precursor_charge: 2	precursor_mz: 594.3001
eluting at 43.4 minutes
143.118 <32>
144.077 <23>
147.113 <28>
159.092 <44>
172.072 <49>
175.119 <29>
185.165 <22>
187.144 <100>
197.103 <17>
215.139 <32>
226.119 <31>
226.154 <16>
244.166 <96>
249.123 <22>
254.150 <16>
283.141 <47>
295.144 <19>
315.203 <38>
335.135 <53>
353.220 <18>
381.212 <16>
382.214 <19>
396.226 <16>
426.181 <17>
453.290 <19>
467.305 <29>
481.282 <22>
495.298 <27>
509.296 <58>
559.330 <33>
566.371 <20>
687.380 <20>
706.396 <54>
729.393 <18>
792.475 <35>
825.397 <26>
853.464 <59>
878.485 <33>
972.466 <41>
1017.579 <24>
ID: NGYFFMLAPK, 99%
Mods: none; Calculated monoisotopic mass: 1186.5845 Da; Explained intensity: 34%; Backbone bonds with an ion: 7 of 9; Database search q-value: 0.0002; Measured neutral mass: 1186.586 Da
Fragment matches: 147.113 y1, 244.166 y2, 315.203 y3, 559.330 y5, 706.396 y6, 853.464 y7, 172.072 b2, 335.135 b3, 226.154 y2-H2O, 144.077 a2

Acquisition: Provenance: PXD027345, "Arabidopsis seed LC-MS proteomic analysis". Organism: Arabidopsis thaliana. Sample conditions: strain: Columbia-0; material: germinating seeds; genotype: wild type; extract: total protein, chloroform/methanol precipitation, tryptic digest. Peptides were produced with trypsin as the protease. Acquired on Q Exactive HF with HCD.